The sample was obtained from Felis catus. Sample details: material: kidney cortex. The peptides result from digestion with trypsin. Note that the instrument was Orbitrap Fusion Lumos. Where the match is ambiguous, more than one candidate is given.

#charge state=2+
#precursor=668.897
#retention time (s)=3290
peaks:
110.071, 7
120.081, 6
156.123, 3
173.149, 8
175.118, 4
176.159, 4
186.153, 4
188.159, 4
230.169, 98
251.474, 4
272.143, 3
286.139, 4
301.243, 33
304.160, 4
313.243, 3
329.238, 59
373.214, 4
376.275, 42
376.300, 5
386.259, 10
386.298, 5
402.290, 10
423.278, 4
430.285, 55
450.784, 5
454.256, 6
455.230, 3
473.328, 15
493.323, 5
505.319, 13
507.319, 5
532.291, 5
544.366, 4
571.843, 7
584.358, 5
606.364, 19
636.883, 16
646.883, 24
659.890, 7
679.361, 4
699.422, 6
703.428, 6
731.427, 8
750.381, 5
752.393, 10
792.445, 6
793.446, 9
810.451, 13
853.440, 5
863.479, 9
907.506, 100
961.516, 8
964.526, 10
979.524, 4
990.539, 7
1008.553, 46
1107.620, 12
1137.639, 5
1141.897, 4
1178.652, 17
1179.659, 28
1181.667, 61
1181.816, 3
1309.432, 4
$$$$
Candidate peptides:
- (+229.16)-VTPGFTEK(+229.16) - very high
Calculated monoisotopic mass: 1335.7804 Da
Cleavages seen: 7 of 7
From protein: Acyl-CoA synthetase family member 3 (ACSF3, A0ABI7WN92)
Residues: 481-488
Taxon: Felis catus
Fragment matches:
120.081 → imm F
230.169 → intact tag
301.243 → a1
329.238 → b1
376.275 → y1
402.290 → a2
430.285 → b2
454.256 → y6++
505.319 → y2
584.358 → b4
606.364 → y3
659.890 → parent-H2O++
703.428 → a5
731.427 → b5
792.445 → y5-H2O
810.451 → y5
907.506 → y6
961.516 → b7
990.539 → y7-H2O
1008.553 → y7